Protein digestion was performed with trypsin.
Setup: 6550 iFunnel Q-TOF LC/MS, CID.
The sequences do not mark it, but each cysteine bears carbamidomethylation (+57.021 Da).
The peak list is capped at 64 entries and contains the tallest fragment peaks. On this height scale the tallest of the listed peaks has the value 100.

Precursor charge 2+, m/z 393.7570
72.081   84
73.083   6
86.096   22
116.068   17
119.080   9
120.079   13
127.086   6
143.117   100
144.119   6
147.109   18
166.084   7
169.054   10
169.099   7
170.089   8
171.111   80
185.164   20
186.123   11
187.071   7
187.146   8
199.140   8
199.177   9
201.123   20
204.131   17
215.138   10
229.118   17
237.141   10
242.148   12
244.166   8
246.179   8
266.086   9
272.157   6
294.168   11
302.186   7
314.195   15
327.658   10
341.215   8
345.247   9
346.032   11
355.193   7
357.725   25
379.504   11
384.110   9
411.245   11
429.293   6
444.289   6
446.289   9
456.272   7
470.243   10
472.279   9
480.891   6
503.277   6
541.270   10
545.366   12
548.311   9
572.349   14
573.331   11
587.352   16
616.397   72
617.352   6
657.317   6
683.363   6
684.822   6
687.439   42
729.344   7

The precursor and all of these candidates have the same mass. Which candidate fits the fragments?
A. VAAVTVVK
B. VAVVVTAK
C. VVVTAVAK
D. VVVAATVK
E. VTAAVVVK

VAAVTVVK, labeled A.

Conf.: 0.99
Peak labels: {"72.081": "V immonium", "73.083": "V immonium 13C", "143.117": "a2", "144.119": "a2 13C", "147.109": "y1", "171.111": "b2", "201.123": "int(VT)", "215.138": "y4-NH3^2", "242.148": "b3", "246.179": "y2", "272.157": "int(AVT)", "341.215": "b4", "345.247": "y3", "446.289": "y4", "545.366": "y5", "616.397": "y6", "687.439": "y7"}